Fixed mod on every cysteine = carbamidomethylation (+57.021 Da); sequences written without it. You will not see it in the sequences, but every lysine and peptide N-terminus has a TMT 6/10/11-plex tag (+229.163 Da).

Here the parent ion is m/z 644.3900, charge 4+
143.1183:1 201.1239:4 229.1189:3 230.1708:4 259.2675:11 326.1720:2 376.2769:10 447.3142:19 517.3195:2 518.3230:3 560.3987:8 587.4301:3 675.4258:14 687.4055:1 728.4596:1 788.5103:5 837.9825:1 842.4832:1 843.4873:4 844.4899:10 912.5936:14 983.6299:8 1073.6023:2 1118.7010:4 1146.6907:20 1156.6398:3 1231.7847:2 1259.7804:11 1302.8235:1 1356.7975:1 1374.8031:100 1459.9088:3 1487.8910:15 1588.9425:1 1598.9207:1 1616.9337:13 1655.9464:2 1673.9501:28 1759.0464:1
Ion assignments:
376.2769	y1 +K
447.3142	y2 +A
560.3987	y3 +I
675.4258	y4 +D
788.5103	y5 +I
587.4301	b1 +K
912.5936	b4 +PID
983.6299	b5 +A
1146.6907	b6 +Y
1259.7804	b7 +L
1374.8031	b8 +D
1487.8910	b9 +I
1616.9337	b10 +E
1673.9501	b11 +G
1356.7975	b8-H2O
1598.9207	b10-H2O
1655.9464	b11-H2O
1118.7010	a6
1231.7847	a7
1588.9425	a10
201.1239	int(ID-CO)
229.1189	int(ID)
326.1720	int(PID)
230.1708	cleaved tag
Proposed sequence: KPIDAYLDIEGIIDIAK
Certainty: very strong, 99%
Modified residues: only the fixed ones | Theoretical neutral mass: 2573.5289 Da | Bonds covered: 14 of 16

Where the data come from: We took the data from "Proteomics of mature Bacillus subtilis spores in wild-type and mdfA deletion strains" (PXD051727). Species sampled: Bacillus subtilis PY79. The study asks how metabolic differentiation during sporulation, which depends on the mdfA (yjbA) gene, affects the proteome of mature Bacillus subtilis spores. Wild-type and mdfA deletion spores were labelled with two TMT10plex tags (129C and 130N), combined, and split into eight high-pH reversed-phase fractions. Proteins were digested with trypsin. Measurements were performed with Orbitrap Fusion as the instrument.